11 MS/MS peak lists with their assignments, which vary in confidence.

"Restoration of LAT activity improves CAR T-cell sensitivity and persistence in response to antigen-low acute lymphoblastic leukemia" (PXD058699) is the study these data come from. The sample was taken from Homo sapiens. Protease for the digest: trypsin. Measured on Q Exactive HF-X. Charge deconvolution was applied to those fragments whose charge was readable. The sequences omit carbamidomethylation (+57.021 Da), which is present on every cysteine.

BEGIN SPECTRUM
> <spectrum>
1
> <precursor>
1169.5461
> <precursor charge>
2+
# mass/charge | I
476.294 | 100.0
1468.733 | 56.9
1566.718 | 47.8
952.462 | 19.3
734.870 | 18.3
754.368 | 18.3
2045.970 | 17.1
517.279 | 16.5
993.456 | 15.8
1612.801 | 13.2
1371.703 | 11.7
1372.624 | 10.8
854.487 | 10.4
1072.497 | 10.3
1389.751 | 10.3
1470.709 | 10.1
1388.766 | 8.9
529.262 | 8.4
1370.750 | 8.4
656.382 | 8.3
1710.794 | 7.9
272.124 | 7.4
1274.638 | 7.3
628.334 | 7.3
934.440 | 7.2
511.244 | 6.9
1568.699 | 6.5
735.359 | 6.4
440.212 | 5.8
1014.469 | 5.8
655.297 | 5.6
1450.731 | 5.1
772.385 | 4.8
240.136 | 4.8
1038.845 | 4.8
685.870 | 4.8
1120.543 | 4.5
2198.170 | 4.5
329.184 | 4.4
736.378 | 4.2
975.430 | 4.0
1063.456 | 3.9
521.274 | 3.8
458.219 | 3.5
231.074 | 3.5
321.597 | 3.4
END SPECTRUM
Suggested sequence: GSLAEAVGSPPPAAT[+79.9663]PTPT[+79.9663]PPTR[+6.0201]
Confidence: fair
Could also be: GSLAEAVGSPPPAAT[+79.9663]PT[+79.9663]PTPPTR[+6.0201], speculative
The fragments leave the site open.
Taxon: Homo sapiens
Precursor neutral mass: 2337.078 Da
Peak labels (first sequence): 476.29: y4, 1468.73: y14-98, 1566.72: y14, 952.46: y8, 734.87: y14-98^2+, 754.37: y6, 1612.80: y16-98, 1371.70: y13-98, 1372.62: y12, 854.49: y8-98, 529.26: b6, 656.38: y6-98, 1710.79: y16, 272.12: int AEA, 1274.64: y12-98, 628.33: b7, 934.44: y8-18, 511.24: b6-18, 440.21: b5-18, 772.39: b9, 240.14: b3-18, 1120.54: precursor-98^2+, 329.18: b4, 458.22: b5

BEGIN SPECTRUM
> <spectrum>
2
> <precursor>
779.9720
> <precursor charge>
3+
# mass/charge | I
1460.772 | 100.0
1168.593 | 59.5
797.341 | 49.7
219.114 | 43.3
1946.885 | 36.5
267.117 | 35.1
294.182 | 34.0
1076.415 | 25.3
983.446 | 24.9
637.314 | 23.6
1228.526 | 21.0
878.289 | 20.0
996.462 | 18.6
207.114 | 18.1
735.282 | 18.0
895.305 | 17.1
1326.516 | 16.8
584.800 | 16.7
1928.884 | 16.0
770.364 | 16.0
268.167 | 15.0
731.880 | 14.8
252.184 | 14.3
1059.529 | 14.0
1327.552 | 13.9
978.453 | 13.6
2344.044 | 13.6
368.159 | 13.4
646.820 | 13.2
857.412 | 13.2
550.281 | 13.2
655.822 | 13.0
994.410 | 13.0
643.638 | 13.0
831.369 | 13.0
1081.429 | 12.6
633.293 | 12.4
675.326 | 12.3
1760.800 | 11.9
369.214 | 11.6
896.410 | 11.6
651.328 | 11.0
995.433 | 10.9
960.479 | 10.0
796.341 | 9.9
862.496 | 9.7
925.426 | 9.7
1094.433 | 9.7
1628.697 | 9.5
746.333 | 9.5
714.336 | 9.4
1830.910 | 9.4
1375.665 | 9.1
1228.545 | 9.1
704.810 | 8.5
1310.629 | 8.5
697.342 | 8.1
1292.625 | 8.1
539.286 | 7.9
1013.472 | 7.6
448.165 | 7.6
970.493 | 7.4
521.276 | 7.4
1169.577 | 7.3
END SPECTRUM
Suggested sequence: AYS[+79.9663]PLHGGSGSYSVCSNS[+79.9663]DTK[+4.0251]
Confidence: fair
Could also be: none close
Precursor neutral mass: 2336.894 Da
Peak labels: 797.34: y7-98, 1076.42: b11-18, 983.45: y9-98, 637.31: y6-98, 878.29: y7-17, 996.46: b11-98, 207.11: a2, 735.28: y6, 895.31: y7, 1326.52: b13-18, 252.18: y2, 550.28: y5-98, 1081.43: y9, 896.41: y8-98, 651.33: b6-98, 1094.43: b11, 1628.70: y16-98, 746.33: y15-98^2+, 448.17: y7^2+

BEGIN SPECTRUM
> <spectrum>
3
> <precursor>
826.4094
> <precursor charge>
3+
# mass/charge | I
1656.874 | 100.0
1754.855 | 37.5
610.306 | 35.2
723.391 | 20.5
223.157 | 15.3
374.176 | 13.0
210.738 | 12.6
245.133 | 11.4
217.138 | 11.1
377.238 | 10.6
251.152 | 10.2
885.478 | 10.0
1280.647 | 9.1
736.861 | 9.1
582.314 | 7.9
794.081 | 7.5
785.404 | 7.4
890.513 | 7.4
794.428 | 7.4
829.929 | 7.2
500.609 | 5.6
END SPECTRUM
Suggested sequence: MLEVHIPSVGPEAEGPR[+6.0201]QS[+79.9663]PEK[+4.0251]
Confidence: good
Could also be: none close
Elemental formula: C97[13C]6H164[2H]4N29O37PS
Monoisotopic mass: 2476.2067 Da
Taxon: Homo sapiens
Precursor neutral mass: 2476.206 Da
Peak labels: 1656.87: y16-98, 1754.86: y16, 610.31: b5, 723.39: b6, 223.16: int HI-28, 374.18: b3, 245.13: b2, 217.14: a2, 377.24: y3, 251.15: int HI, 885.48: y17-98^2+, 582.31: a5, 890.51: y8-98

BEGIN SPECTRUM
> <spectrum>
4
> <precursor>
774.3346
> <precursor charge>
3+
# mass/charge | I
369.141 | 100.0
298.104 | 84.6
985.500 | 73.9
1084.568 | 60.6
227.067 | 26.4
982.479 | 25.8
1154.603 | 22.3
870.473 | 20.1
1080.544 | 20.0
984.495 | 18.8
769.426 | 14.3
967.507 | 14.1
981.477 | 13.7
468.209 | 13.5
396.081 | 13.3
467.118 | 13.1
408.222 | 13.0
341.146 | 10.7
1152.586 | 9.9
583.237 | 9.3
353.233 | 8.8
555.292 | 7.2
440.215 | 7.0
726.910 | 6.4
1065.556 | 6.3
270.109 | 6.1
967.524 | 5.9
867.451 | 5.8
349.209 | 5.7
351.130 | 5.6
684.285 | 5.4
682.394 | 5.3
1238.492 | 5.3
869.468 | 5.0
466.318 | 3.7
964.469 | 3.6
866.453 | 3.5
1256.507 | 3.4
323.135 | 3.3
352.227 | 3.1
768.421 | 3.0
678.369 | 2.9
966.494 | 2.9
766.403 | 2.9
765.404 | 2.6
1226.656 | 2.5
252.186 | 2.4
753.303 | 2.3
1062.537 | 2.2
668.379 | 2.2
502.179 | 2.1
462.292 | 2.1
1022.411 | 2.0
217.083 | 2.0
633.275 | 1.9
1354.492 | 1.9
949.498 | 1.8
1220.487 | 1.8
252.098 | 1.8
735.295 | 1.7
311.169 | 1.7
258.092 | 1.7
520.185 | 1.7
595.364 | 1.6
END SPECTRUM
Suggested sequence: SSPSHSTTSGET[+79.9663]DPTTIFPCK[+4.0251]
Confidence: speculative
Could also be: S[+79.9663]SPSHSTTSGETDPTTIFPCK[+4.0251], speculative; SS[+79.9663]PSHSTTSGETDPTTIFPCK[+4.0251], speculative; SSPSHSTTS[+79.9663]GETDPTTIFPCK[+4.0251], speculative
The fragments leave the site open.
Precursor neutral mass: 2319.982 Da
Peak labels (first sequence): 870.47: y7, 769.43: y6, 408.22: y3, 341.15: b4-18, 555.29: y4, 967.52: y8, 1256.51: b13-98, 668.38: y5, 1354.49: b13, 311.17: y2

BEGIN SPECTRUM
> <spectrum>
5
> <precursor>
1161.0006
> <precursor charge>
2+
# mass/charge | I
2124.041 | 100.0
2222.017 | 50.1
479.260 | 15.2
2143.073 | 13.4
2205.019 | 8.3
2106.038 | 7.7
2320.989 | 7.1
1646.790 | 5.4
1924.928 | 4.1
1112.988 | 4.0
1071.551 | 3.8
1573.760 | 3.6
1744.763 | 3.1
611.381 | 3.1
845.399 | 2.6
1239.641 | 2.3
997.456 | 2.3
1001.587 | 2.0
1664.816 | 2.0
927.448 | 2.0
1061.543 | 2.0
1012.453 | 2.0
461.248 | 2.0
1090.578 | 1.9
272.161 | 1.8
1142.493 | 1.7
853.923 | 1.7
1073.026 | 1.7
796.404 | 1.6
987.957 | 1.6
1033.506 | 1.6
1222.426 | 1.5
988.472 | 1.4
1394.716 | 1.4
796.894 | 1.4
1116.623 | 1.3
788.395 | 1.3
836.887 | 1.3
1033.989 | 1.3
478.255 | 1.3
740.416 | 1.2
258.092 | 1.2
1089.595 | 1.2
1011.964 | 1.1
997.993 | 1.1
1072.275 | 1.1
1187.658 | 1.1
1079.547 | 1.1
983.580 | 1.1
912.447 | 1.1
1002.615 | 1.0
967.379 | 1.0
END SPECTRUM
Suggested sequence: SLAFDS[+79.9663]EHS[+79.9663]ADEK[+4.0251]EK[+4.0251]PCAK[+4.0251]
Confidence: good
Could also be: none close
Elemental formula: C90H131[2H]12N25O40P2S
Monoisotopic mass: 2319.9873 Da
Taxon: Homo sapiens
Precursor neutral mass: 2319.987 Da
Peak labels: 479.26: y4, 2320.99: precursor, 1744.76: b15-98, 611.38: y5, 845.40: y14-98^2+, 1001.59: y8, 461.25: y4-18, 272.16: b3, 1116.62: y9, 1011.96: y17-98^2+, 1187.66: y10, 983.58: y8-18

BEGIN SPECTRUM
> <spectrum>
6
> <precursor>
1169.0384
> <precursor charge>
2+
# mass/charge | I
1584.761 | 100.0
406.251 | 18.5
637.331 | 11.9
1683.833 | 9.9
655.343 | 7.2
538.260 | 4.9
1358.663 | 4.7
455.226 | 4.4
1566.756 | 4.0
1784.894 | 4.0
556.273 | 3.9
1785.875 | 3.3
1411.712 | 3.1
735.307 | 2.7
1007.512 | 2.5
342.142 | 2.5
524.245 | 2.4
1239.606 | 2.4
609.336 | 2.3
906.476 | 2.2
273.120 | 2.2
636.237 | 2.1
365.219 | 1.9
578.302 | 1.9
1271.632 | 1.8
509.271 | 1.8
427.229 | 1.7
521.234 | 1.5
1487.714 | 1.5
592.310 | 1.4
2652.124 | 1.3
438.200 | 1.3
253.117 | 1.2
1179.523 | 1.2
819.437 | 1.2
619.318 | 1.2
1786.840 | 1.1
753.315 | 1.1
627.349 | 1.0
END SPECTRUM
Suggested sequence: SGQS[+79.9663]LTVPESTYTSIQGDPQR[+6.0201]
Confidence: good
Could also be: none close
Elemental formula: C88[13C]6H152N27O40P
Monoisotopic mass: 2336.0629 Da
Taxon: Homo sapiens
Precursor neutral mass: 2336.062 Da
Peak labels: 1584.76: y14, 406.25: y3, 1683.83: y15, 655.34: b7-98, 1358.66: y12, 455.23: b5-98, 1566.76: y14-18, 1784.89: y16, 556.27: b6-98, 735.31: b7-18, 1007.51: y9, 342.14: b4-98, 906.48: y8, 273.12: b3, 636.24: b6-18, 578.30: y5, 1271.63: y11, 1487.71: y13, 819.44: y7, 753.32: b7

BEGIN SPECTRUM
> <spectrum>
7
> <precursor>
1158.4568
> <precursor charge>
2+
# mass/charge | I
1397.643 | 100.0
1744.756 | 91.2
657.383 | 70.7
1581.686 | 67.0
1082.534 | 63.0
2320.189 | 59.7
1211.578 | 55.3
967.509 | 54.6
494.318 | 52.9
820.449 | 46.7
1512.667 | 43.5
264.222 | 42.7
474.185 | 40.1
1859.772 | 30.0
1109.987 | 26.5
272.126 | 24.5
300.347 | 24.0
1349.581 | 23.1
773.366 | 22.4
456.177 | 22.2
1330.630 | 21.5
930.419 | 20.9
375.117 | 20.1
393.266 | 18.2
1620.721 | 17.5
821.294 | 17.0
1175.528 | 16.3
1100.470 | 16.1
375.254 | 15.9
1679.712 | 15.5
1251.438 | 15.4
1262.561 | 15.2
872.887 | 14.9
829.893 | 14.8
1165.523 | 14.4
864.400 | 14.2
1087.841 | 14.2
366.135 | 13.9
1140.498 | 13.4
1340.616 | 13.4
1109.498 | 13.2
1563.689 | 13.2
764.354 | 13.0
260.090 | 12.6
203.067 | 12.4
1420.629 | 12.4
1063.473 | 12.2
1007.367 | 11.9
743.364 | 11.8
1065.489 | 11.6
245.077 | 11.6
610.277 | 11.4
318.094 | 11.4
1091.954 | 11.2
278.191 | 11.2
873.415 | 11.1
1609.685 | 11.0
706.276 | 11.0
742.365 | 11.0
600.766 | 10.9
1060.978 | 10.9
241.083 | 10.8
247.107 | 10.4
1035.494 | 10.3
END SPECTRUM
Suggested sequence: VGDSDYS[+79.9663]DGEEDFYYTEIK[+4.0251]
Confidence: firm
Could also be: none close
Elemental formula: C98H131[2H]4N20O43P
Monoisotopic mass: 2314.8981 Da
Taxon: Homo sapiens
Precursor neutral mass: 2314.899 Da
Peak labels: 1397.64: y11, 1744.76: y14-98, 657.38: y5, 1581.69: y13-98, 1082.53: y8, 1211.58: y9, 967.51: y7, 494.32: y4, 820.45: y6, 1512.67: y12, 264.22: y2, 474.19: b5, 1859.77: y15-98, 272.13: b3, 456.18: b5-18, 375.12: int GDSD, 393.27: y3, 821.29: b8-98, 375.25: y3-18, 1251.44: b12-98, 872.89: y14-98^2+, 1340.62: y10, 260.09: int GDS, 203.07: int DS, 1007.37: b10-98, 245.08: int ED, 318.09: int DSD, 706.28: b7-98

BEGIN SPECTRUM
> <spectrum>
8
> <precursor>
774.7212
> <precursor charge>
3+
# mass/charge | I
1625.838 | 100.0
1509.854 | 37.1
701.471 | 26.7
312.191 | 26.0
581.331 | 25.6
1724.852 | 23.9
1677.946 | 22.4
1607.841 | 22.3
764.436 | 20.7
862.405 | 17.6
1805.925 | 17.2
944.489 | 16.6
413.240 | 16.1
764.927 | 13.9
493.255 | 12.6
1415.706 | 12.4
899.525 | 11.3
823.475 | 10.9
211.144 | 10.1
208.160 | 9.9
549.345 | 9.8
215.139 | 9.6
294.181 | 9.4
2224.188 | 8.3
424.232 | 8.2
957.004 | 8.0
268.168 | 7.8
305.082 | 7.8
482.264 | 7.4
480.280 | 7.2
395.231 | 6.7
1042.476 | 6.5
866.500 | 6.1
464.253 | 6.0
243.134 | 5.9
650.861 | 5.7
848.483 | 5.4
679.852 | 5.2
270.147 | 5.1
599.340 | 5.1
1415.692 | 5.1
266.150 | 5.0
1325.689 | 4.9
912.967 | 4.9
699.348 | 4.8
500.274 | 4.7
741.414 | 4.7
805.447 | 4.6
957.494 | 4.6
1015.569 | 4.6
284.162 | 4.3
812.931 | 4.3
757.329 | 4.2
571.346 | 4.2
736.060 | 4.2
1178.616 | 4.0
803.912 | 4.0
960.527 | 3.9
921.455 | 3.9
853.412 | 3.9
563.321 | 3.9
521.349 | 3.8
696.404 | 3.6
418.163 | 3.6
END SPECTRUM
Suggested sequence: TPITSVPLGPLASS[+79.9663]PTK[+4.0251]S[+79.9663]SEGK[+4.0251]
Confidence: tentative
Could also be: TPITSVPLGPLAS[+79.9663]SPTK[+4.0251]S[+79.9663]SEGK[+4.0251], speculative; TPITSVPLGPLASS[+79.9663]PTK[+4.0251]SS[+79.9663]EGK[+4.0251], speculative
The fragments leave the site open.
Taxon: Homo sapiens
Precursor neutral mass: 2321.142 Da
Peak labels (first sequence): 1625.84: y16-98, 312.19: b3, 581.33: b6-18, 862.41: y16^2+, 944.49: b19-98^2+, 413.24: b4, 493.26: y5-98, 1415.71: y14-98, 823.48: y8-98, 211.14: int PI, 208.16: y2, 215.14: int IT, 294.18: b3-18, 424.23: y4, 957.00: y19-98^2+, 268.17: int PLG, 482.26: b5-18, 395.23: b4-18, 866.50: b9, 848.48: b9-18, 679.85: y13-98^2+, 599.34: b6, 266.15: int SVP-18, 500.27: b5, 284.16: int SVP, 757.33: y14^2+, 571.35: a6, 921.46: y8, 853.41: y16-18^2+, 696.40: b7

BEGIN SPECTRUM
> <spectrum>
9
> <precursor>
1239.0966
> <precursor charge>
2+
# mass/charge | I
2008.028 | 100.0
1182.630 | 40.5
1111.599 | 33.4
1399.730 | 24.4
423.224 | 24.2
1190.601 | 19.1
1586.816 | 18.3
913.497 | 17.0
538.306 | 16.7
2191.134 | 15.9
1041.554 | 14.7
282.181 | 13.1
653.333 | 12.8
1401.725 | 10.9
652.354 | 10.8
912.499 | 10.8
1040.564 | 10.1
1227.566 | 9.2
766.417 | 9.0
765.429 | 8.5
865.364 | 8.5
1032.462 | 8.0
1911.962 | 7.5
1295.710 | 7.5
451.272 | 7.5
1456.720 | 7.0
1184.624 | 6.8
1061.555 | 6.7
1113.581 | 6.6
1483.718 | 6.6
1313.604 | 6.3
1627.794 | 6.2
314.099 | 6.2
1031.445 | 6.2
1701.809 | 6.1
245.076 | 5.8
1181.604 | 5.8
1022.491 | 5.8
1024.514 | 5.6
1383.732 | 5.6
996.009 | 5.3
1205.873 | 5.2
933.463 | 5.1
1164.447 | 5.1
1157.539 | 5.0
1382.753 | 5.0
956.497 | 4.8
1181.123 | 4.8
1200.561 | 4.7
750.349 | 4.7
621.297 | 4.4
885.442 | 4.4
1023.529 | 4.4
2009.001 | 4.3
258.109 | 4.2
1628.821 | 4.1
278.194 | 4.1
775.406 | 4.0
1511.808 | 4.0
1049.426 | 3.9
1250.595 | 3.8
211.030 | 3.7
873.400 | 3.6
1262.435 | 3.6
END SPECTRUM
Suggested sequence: TSS[+79.9663]LPPLDWPLPAHFGQCELK[+4.0251]
Confidence: tentative
Could also be: T[+79.9663]SSLPPLDWPLPAHFGQCELK[+4.0251], speculative; TS[+79.9663]SLPPLDWPLPAHFGQCELK[+4.0251], speculative
The fragments leave the site open.
Taxon: Homo sapiens
Precursor neutral mass: 2476.179 Da
Peak labels (first sequence): 1190.60: y10, 1586.82: y13, 2191.13: y19-98, 652.35: y11^2+, 1911.96: y16, 1061.56: y18^2+, 1701.81: y14, 1022.49: y8, 996.01: y17-18^2+, 956.50: y16^2+, 885.44: y7, 2009.00: y17, 258.11: b3-98

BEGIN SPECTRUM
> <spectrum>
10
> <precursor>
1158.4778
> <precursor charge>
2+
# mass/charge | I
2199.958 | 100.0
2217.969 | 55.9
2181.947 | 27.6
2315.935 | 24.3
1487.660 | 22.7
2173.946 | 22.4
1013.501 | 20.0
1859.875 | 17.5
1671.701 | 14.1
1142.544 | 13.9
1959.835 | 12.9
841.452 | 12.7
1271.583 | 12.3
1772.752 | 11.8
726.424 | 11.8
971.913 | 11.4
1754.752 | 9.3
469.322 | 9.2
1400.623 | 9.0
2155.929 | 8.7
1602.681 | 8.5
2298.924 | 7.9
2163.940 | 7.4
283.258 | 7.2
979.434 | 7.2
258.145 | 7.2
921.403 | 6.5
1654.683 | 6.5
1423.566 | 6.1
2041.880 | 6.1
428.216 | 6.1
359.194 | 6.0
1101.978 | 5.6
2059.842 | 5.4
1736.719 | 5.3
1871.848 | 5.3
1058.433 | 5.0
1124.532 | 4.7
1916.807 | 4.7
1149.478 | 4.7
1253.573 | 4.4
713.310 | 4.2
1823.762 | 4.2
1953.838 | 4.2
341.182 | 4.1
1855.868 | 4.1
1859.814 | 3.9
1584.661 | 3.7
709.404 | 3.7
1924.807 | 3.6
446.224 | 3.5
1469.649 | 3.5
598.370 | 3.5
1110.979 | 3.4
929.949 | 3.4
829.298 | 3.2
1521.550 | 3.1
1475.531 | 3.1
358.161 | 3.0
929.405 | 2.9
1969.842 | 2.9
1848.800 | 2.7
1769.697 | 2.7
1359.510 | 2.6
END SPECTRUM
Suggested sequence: TGVTSTS[+79.9663]DSEEEGDDQEGEK[+4.0251]K[+4.0251]
Confidence: good
Could also be: none close
Elemental formula: C86H131[2H]8N24O48P
Monoisotopic mass: 2314.9413 Da
Taxon: Homo sapiens
Precursor neutral mass: 2314.941 Da
Peak labels: 1487.66: y13, 1013.50: y9, 1671.70: y15-98, 1142.54: y10, 841.45: y7, 1271.58: y11, 1772.75: y16-98, 726.42: y6, 469.32: y4, 1400.62: y12, 1602.68: y14, 283.26: y2, 258.15: b3, 428.22: b5-18, 359.19: b4, 1124.53: y10-18, 1149.48: precursor-18^2+, 1253.57: y11-18, 341.18: b4-18, 446.22: b5, 1469.65: y13-18, 598.37: y5, 829.30: b8, 1769.70: y15

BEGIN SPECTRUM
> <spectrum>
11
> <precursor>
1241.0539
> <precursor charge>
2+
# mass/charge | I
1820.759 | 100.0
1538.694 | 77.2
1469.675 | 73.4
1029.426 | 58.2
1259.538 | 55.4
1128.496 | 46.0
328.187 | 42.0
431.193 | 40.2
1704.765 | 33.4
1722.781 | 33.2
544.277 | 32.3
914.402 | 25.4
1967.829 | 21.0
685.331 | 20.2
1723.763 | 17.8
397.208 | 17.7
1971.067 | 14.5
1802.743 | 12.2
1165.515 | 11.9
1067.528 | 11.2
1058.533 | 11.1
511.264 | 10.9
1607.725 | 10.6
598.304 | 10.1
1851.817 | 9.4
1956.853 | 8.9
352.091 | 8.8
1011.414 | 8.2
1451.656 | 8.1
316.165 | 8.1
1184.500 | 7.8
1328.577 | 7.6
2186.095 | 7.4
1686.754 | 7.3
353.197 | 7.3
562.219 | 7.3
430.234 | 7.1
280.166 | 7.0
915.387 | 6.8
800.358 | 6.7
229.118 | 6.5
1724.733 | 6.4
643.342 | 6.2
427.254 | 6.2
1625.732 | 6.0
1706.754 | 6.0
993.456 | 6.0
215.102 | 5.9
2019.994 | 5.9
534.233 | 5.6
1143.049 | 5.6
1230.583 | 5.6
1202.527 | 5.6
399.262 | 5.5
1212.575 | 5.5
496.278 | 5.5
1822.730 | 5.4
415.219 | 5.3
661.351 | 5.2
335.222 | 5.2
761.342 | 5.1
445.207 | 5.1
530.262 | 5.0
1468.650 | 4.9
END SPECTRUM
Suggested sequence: VDLVSFPSS[+79.9663]PIMVDNDSSGTSDK[+4.0251]
Confidence: good
Could also be: none close
Elemental formula: C101H158[2H]4N25O43PS
Monoisotopic mass: 2480.0968 Da
Taxon: Homo sapiens
Precursor neutral mass: 2480.093 Da
Peak labels: 1820.76: y17, 1538.69: y15-98, 1469.68: y14, 1029.43: y10, 1259.54: y12, 1128.50: y11, 328.19: b3, 1722.78: y17-98, 914.40: y9, 1967.83: y18, 685.33: y7, 1802.74: y17-18, 511.26: y5, 598.30: y6, 352.09: int PSS[+79.9663], 1011.41: y10-18, 1451.66: y14-18, 353.20: y3, 800.36: y8, 229.12: int DL, 643.34: b6-18, 427.25: b4, 1625.73: y16-98, 215.10: b2, 399.26: a4, 496.28: b5-18, 415.22: int DLVS, 661.35: b6